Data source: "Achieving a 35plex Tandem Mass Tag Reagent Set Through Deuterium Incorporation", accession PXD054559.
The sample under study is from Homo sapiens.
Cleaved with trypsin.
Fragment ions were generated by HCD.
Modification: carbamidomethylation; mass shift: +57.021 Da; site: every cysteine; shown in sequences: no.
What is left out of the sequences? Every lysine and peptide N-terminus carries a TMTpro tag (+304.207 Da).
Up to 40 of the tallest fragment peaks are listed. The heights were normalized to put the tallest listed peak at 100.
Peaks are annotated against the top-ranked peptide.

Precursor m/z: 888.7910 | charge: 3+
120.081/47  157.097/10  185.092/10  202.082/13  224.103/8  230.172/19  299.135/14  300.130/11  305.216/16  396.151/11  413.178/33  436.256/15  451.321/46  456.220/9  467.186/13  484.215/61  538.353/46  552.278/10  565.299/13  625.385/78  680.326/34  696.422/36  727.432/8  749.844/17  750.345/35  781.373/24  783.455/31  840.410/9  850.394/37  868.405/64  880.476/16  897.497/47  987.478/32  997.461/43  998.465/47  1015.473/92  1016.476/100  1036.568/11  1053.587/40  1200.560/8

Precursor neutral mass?
Using (m/z − 1.00728) × 3, the mass is 2663.351 Da.

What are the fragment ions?
1016.476 b6+ 13C
1015.473 b6+
625.385 y3+
868.405 b5+
484.215 PSGGNA internal
120.081 immonium F
998.465 b6-H2O+ 13C
897.497 y6+
451.321 y1+
538.353 y2+
997.461 b6-H2O+
1053.587 y8+
850.394 b5-H2O+
696.422 y4+
680.326 b3+
413.178 PSGGN internal
987.478 a6+
783.455 y5+
781.373 b4+
305.216 cleaved tag
880.476 y6-NH3+
436.256 b1+
299.135 PSGG internal
202.082 NS internal
565.299 b2+
300.130 GGNA internal
1036.568 y8-NH3+
157.097 GV internal
185.092 PS internal
840.410 a5+

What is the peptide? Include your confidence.
MEDTSFPSGGNAIGVNSASSK (near certain)

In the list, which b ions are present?
b1, b2, b3, b4, b5 and b6.

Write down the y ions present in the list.
y1, y2, y3, y4, y5, y6 and y8.